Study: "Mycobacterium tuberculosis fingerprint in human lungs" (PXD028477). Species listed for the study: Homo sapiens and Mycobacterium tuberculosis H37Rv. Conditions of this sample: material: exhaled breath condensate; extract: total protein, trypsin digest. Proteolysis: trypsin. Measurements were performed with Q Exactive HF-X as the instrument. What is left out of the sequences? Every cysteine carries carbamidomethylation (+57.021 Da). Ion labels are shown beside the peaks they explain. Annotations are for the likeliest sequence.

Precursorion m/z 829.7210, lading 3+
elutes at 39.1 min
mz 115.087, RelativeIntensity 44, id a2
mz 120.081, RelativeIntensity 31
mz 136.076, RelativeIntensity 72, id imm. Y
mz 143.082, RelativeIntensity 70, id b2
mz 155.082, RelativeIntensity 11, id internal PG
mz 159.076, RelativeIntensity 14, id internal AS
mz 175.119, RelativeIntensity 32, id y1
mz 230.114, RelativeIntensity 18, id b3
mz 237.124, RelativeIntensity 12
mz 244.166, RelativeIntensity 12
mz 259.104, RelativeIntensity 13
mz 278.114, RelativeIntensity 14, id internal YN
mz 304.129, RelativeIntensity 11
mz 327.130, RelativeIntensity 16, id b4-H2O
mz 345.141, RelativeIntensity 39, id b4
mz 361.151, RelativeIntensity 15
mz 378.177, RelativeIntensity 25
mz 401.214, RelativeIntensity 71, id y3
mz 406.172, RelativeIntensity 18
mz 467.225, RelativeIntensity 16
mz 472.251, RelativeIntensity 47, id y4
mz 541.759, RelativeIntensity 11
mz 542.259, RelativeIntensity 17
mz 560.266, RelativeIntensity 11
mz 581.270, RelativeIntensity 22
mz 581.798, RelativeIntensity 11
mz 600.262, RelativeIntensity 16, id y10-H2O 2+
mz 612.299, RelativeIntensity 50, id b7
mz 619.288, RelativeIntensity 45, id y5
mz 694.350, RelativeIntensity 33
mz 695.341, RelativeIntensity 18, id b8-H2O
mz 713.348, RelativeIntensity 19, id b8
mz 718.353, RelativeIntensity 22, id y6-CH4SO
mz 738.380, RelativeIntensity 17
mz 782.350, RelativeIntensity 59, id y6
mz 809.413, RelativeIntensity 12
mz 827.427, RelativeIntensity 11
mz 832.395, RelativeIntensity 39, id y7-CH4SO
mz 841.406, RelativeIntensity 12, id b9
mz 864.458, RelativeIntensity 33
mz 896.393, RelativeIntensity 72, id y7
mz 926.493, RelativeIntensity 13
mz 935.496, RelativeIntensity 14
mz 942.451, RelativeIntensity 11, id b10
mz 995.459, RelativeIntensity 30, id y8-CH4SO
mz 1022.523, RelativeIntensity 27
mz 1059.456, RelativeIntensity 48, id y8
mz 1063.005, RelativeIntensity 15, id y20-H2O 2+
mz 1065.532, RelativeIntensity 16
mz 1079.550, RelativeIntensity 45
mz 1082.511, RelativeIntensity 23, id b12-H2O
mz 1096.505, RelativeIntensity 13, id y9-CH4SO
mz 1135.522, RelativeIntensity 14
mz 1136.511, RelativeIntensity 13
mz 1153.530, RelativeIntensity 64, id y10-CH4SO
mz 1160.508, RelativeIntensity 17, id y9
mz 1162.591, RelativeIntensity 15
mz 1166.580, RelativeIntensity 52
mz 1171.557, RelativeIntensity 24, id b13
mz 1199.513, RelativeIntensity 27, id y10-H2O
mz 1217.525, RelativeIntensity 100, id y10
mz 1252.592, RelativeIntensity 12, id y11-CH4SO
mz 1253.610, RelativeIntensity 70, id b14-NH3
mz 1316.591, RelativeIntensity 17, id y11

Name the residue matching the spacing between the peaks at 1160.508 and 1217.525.
Gap: 57.017 | Match: glycine (G) | Residue mass: 57.021

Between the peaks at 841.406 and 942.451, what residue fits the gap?
The step is 101.045; threonine (T) has residue mass 101.048 and matches it.

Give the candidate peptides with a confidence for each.
AASDPGLTQTGTAVGTYNYM(ox)APER
How sure: secure